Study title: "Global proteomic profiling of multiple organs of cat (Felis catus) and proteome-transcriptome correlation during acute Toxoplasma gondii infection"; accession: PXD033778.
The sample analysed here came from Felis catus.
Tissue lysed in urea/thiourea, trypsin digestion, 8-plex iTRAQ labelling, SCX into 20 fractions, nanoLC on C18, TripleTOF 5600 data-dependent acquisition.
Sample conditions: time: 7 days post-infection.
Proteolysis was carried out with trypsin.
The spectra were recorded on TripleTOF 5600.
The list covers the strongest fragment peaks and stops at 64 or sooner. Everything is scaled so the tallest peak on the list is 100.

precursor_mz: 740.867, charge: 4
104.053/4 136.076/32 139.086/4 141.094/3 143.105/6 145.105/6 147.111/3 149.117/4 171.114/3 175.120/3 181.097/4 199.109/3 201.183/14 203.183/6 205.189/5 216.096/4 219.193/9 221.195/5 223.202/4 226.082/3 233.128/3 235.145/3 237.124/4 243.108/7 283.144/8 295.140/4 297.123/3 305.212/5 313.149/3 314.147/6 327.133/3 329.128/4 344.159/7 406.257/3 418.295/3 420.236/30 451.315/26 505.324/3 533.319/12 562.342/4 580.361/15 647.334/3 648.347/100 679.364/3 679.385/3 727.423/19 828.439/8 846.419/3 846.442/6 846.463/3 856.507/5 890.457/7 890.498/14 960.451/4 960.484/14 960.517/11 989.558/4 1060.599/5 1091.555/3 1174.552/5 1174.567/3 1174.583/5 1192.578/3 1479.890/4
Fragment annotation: y1 +K(itraq8) at 451.315, y2 +E at 580.361, y3 +F at 727.423, y4 +Y at 890.498, y5 +V at 989.558, y6 +A at 1060.599, b1 +(itraq8)-D at 420.236, b2 +L at 533.319, b3 +D at 648.347, b5 +PT at 846.442, b6 +N at 960.484, b8 +MT at 1192.578, y2-18 at 562.342, b5-18 at 828.439, b8-18 at 1174.567, a2 at 505.324, int. PT-18 at 181.097, int. PT at 199.109, int. TN at 216.096, int. NQ at 243.108, int. PTN-18 at 295.140, int. PTN at 313.149, int. NQA at 314.147, M immonium at 104.053, Y immonium at 136.076, tag ion at 305.212
Likeliest peptide: (itraq8)-DLDPTNMTYMTNQAAVYFEK(itraq8) [near certain]
Elemental formula: C117[13C]14H202N30[15N]2O41S2
Theoretical neutral mass: 2959.4557 Da
Bonds covered: 12 of 19
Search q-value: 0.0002
Protein: Stress-induced-phosphoprotein 1 (STIP1, A0ABI8AM07)
Protein positions: 253-272
Organism: Felis catus
Residues the ladder does not order: P4-T5, M7-T8, Y9-A14